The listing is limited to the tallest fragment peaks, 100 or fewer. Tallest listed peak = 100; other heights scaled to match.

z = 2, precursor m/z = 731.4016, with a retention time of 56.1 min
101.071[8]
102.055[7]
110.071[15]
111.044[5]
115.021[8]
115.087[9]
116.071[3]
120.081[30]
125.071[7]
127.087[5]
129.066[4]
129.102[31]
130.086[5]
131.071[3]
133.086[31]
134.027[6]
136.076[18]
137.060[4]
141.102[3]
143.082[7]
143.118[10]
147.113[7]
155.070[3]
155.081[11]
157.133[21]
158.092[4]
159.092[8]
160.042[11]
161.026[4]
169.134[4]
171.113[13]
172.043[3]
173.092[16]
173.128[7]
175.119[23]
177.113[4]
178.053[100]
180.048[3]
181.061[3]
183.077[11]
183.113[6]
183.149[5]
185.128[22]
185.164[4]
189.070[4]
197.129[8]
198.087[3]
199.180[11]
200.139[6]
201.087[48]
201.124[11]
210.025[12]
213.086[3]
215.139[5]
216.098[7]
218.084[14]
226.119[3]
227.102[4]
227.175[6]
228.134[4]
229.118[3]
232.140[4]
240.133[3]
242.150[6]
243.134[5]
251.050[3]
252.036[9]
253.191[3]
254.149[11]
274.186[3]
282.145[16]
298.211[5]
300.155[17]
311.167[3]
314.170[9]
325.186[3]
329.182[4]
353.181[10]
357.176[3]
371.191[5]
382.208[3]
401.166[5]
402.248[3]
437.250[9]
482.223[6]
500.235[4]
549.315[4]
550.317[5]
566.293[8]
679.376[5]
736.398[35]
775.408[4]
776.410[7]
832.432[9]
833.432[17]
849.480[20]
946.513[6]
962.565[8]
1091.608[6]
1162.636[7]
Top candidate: EAVAEILGIEYVR, probability 0.99
Molecular formula: C66H108N16O21
Monoisotopic mass: 1460.7875 Da
Precursor error: +0.8 ppm
Backbone bonds with an ion: 11 of 12
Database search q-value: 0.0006
Residues the ladder does not order: E1-A2
Ions assigned: 102.055 (a1) | 136.076 (imm. Y) | 158.092 (y1-NH3) | 173.092 (a2) | 175.119 (y1) | 183.077 (b2-H2O) | 201.087 (b2) | 242.150 (internal-AVA) | 274.186 (y2) | 282.145 (b3-H2O) | 300.155 (b3) | 314.170 (internal-AEI) | 353.181 (b4-H2O) | 371.191 (b4) | 437.250 (y3) | 482.223 (b5-H2O) | 500.235 (b5) | 566.293 (y4) | 679.376 (y5) | 736.398 (y6) | 849.480 (y7) | 962.565 (y8) | 1091.608 (y9) | 1162.636 (y10)

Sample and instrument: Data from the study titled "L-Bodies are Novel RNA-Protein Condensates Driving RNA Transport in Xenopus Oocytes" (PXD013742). Source organism: Xenopus laevis. Recorded for this sample: material: oocyte lysate, cross-linked, size-exclusion void-volume fractions; time: stage II oocyte. The digestion used trypsin. Instrument for these spectra: Q Exactive.